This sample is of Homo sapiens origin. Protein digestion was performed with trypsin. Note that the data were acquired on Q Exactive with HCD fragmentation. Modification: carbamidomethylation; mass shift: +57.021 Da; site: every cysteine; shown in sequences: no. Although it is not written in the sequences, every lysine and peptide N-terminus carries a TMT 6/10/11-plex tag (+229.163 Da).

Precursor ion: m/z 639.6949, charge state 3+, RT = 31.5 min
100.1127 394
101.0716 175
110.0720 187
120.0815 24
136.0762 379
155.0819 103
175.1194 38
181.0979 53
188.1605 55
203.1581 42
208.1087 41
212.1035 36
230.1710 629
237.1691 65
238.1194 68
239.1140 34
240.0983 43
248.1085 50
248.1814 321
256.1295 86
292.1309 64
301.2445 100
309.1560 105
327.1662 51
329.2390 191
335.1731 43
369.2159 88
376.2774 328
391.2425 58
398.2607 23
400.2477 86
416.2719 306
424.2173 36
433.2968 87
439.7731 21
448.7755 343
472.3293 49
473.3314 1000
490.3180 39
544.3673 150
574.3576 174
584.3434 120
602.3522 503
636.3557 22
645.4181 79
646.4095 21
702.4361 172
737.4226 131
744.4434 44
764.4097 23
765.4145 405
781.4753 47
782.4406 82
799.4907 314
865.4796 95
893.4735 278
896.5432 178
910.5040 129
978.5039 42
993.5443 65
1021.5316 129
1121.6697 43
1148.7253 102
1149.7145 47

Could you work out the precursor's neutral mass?
1916.063 Da, found by subtracting 1.00728 from the m/z and multiplying the difference by 3.

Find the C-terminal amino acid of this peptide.
K, lysine.

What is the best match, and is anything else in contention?
VSWYQQPPGTAPK, probability 99%

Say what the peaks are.
y2 473.33
tag ion 230.17
b3 602.35
b4 765.41
Imm-Y 136.08
y7^2 448.78
y1 376.28
y6 799.49
b2 416.27
b5 893.47
b1 329.24
y7 896.54
Imm-Q 101.07
a3 574.36
y5 702.44
y3 544.37
a4 737.42
b6 1021.53
b3-H2O 584.34
int. PG 155.08
a1 301.24
a5 865.48
y6^2 400.25
int. PGT 256.13
y4 645.42
int. PGT-H2O 238.12
y2^2 237.17
a6 993.54
int. YQ 292.13
y6-H2O^2 391.24
int. PGTA 327.17
y6-H2O 781.48
int. PPGTA 424.22
b2-H2O 398.26
y7-H2O^2 439.77

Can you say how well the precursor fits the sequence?
Error in ppm: +3.5 (calculated m/z 639.6927).

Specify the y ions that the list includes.
y1, y2, y3, y4, y5, y6 and y7.

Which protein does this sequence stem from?
Immunoglobulin lambda variable 2-18 (IGLV2-18, A0A075B6J9), residues 54 to 66.

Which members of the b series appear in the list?
b1, b2, b3, b4, b5 and b6.